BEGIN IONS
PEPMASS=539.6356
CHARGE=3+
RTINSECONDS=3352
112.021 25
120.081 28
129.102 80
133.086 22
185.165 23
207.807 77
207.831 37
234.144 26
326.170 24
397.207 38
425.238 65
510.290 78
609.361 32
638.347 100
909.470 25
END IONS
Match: VPLDVNVGDVVIYSK (confidence 0.98)
Mods: none
Chemical formula: C74H121N17O23
Monoisotopic mass: 1615.8821 Da
Mass error: +1.8 ppm
Intensity explained: 69%
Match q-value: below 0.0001
Precursor neutral mass: 1615.885 Da
Residues the ladder does not order: V1-D4, V5-N6, V7-D9, S14-K15
Assignments: y1-H2O+ at 129.102 | y2+ at 234.144 | internal PLD at 326.170 | y3+ at 397.207 | b4+ at 425.238 | y4+ at 510.290 | y5+ at 609.361 | b6+ at 638.347 | b9+ at 909.470

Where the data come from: The material is from Amycolatopsis mediterranei S699. Recorded for this sample: material: cells. The enzyme used for digestion was trypsin. Measurements were performed with Q Exactive as the instrument.